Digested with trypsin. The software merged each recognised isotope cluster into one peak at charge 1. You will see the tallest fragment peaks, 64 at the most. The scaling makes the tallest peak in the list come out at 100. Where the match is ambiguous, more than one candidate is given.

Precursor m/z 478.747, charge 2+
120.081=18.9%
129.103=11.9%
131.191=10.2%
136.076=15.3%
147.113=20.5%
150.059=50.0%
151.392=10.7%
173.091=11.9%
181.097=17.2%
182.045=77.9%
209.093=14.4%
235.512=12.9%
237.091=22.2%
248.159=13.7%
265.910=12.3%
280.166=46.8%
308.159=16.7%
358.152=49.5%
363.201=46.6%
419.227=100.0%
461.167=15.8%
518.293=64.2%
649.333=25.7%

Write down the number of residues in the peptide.
The peptide has 9 residues.

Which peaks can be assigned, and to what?
147.113 [y(1) +K] | 248.159 [y(2) +T] | 419.227 [y(4) +GN] | 518.293 [y(5) +V] | 649.333 [y(6) +M] | 209.093 [b(2) +[Gln->pyro-Glu]-QP] | 308.159 [b(3) +V] | 129.103 [y(1)-H2O] | 181.097 [a(2)] | 280.166 [a(3)]

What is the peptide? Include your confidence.
[Gln->pyro-Glu]-QPVMVGNTK
Confidence: firm, 99%

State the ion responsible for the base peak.
Peak at m/z 419.227, assigned y(4): the last 4 residues (GNTK), charge 1+.